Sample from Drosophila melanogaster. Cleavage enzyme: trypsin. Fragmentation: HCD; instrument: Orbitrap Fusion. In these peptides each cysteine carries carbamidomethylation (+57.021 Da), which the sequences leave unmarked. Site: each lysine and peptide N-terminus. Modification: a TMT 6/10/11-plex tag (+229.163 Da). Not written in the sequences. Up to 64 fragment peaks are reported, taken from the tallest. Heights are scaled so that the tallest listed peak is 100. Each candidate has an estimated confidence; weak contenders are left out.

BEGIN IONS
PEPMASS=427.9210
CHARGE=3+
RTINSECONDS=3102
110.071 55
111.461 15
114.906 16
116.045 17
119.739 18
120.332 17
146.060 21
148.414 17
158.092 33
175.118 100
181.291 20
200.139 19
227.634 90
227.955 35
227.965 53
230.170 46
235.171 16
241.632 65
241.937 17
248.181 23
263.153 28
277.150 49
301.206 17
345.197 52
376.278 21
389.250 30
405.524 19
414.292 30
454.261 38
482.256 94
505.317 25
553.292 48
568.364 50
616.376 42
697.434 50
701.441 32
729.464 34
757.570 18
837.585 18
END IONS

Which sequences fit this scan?
DHALNITLR
Est. probability: 0.99

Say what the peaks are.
{"Imm-H": 110.071, "y1-NH3": 158.092, "y1": 175.118, "intact tag": 230.170, "b2^2+": 241.632, "b3^2+": 277.150, "b1": 345.197, "y3": 389.250, "a2": 454.261, "b2": 482.256, "b3": 553.292, "y5": 616.376, "y6": 729.464}

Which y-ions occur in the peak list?
y1, y3, y5 and y6.

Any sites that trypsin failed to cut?
The peptide contains none.

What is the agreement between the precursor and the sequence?
The computed m/z is 427.9207; the error is therefore +0.6 ppm.

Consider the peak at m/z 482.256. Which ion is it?
The peak at m/z 482.256 is assigned to b2, which represents the first 2 residues (DH), charge 1+.